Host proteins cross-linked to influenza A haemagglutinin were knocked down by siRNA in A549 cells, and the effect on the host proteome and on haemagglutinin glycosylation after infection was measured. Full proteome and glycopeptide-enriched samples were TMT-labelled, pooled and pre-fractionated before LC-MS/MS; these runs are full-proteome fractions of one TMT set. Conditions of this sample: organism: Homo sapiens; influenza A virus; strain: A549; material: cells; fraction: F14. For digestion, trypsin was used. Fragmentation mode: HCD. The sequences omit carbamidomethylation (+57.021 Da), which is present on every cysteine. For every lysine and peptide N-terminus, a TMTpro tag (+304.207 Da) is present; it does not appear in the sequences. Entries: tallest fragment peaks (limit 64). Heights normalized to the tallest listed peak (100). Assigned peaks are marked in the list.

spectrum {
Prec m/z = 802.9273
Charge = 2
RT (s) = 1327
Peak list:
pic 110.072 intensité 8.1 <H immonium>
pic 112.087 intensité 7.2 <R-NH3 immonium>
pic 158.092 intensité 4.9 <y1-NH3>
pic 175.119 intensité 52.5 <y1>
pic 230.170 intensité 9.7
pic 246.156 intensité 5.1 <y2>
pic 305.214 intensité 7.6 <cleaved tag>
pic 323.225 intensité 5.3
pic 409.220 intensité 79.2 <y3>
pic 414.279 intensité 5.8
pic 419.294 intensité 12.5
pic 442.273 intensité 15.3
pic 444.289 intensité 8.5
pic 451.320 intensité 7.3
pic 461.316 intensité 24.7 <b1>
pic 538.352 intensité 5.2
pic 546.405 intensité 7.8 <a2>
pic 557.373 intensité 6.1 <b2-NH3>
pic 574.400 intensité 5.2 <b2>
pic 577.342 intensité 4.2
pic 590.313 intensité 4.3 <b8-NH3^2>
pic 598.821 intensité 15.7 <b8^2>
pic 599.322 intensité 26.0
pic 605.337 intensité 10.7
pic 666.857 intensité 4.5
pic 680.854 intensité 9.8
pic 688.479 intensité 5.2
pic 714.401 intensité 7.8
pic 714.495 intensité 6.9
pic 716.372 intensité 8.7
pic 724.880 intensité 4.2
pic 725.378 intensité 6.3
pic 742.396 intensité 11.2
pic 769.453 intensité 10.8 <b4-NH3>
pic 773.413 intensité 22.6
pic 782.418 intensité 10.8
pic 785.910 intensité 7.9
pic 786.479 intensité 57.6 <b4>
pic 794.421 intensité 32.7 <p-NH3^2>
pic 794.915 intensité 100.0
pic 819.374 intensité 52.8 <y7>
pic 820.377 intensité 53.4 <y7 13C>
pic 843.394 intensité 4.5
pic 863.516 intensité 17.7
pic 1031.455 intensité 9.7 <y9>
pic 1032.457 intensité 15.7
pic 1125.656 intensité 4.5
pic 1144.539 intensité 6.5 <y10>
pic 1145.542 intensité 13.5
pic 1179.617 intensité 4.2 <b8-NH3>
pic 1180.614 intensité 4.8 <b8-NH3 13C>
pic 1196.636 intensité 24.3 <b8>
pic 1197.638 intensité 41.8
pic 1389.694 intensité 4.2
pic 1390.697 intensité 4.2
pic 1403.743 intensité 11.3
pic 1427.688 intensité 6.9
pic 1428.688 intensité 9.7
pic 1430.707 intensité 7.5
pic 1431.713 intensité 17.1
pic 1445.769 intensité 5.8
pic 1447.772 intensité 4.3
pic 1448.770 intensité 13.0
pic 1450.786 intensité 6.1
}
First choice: RLPDAHSDYAR (high, 99%)
Modified residues: only the fixed ones
Formula: C63[13C]7H110N20[15N]2O21
Calculated monoisotopic mass: 1603.8391 Da
Error: +0.6 ppm
Explained intensity: 49%
Cleavages seen: 6 of 10
Protein: RNA-binding protein 14 (RBM14, Q96PK6)
Neutral mass: 1603.840 Da